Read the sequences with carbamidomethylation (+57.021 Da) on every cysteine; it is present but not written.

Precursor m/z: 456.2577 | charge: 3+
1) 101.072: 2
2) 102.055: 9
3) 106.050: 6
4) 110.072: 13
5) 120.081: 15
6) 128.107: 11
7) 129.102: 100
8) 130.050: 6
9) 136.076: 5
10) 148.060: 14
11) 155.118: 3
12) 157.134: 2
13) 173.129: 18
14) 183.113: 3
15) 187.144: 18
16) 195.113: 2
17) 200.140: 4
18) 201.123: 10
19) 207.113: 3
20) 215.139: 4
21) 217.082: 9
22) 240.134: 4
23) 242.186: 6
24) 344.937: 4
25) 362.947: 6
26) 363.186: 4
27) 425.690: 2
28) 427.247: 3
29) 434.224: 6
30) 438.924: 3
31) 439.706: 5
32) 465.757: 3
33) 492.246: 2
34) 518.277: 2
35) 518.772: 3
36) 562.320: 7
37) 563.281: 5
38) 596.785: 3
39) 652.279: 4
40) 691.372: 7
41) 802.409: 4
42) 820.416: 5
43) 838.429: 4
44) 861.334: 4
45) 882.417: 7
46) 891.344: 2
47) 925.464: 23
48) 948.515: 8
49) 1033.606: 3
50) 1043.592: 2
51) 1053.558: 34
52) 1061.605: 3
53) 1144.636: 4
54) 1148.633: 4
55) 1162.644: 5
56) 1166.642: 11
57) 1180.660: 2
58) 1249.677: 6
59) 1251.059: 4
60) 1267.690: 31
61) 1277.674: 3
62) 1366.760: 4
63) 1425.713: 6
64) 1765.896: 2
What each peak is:
mz,ion
106.05,y1 +S
363.19,y3 +KE
434.22,y4 +A
562.32,y5 +K
838.43,y7 +FE
925.46,y8 +S
1053.56,y9 +K
1166.64,y10 +L
1267.69,y11 +T
201.12,b2 +VT
217.08,y2-18
820.42,y7-18
518.28,y9-18^2+
518.77,y9-17^2+
1148.63,y10-18
1249.68,y11-18
183.11,b2-18
173.13,a2
1366.76,parent
187.14,int. TL-28
200.14,int. KA
215.14,int. TL
242.19,int. LK
492.25,int. KSFE
102.06,immonium E
120.08,immonium F
Possible peptides:
  VTLKSFEKAKES [0.99]
Mods: none | Formula: C61H103N15O20 | Monoisotopic mass: 1365.7504 Da | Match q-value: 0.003 | Source protein: Peptidyl-prolyl cis-trans isomerase FKBP5 (FKBP5, Q13451) | Protein's organism: Homo sapiens | Precursor neutral mass: 1365.751 Da

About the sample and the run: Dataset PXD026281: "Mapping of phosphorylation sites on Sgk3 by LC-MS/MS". Taxonomy: Homo sapiens. The study maps phosphorylation sites on recombinant human Sgk3 kinase purified from two expression hosts, insect Sf9 cells and human HEK 293T cells, to check stimulation loop, turn motif and hydrophobic motif phosphorylation. Each purified protein was digested with GluC and analysed by LC-MS/MS. The protease used was Glu-C. Analysis was carried out on Q Exactive. Multiply charged fragments may be listed at their singly charged m/z, since the data were charge-deconvoluted.